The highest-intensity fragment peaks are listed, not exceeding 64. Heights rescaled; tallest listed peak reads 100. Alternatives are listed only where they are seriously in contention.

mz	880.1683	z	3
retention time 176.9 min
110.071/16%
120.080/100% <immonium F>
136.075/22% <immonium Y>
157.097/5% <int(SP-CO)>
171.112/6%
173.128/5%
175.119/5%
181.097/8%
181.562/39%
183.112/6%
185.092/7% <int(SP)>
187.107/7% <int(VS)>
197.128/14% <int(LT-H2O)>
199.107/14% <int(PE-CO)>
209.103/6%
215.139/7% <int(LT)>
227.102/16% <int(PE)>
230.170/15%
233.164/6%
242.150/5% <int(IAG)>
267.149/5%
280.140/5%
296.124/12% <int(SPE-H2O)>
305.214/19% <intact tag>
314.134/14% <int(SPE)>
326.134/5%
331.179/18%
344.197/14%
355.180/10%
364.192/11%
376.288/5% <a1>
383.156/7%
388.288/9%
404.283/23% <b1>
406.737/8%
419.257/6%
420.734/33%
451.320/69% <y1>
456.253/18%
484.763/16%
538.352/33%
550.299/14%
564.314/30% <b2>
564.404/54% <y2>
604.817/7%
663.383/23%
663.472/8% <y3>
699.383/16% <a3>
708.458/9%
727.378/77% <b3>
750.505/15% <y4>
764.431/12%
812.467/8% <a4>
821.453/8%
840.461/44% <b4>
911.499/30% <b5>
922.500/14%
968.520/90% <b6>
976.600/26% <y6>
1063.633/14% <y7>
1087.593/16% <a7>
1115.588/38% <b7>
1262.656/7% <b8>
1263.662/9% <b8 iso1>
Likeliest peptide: (+304.21)-VC(+57.02)YIAGFFLTVSPESVLK(+304.21)
Confidence: near certain
Alternatives: n/a
Mods: a TMTpro tag on the N-terminus, carbamidomethylation on C2 and a TMTpro tag on K18
Calculated mass: 2637.4737 Da
Precursor mass error: +3.5 ppm
Backbone bonds with an ion: 14 of 17
Source protein: Adenosine kinase (ADK, P55263)
Location: 181-198
Protein's organism: Homo sapiens
Order not fixed by the main ion series: L9-V11, P13-E14

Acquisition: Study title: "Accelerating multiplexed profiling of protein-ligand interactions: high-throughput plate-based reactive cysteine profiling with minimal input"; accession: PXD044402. Organism(s): Homo sapiens. The study develops a plate-based, low-input, 18-plex TMT reactive cysteine profiling platform and uses it to screen electrophile libraries and covalent drugs for cysteine engagement in native human cell proteomes. Compound-treated lysates are labelled with a desthiobiotin iodoacetamide probe, multiplexed with TMT, enriched on streptavidin and analysed by LC-MS/MS. HEK293T lysate (10–20 µg) treated with compounds (50 µM, 1 h), DBIA probe labelling, SP3 one-pot digestion (Lys-C/trypsin), TMT 18-plex labelling, streptavidin enrichment of probe-labelled cysteine peptides, fractionation, Orbitrap Eclipse LC-MS/MS. Recorded for this sample: strain: HEK293T; material: cell lysate; extract: DBIA-labelled cysteine peptides, streptavidin enrichment. The peptides result from digestion with trypsin. The mass spectrometer used was Orbitrap Eclipse, with HCD as the fragmentation method.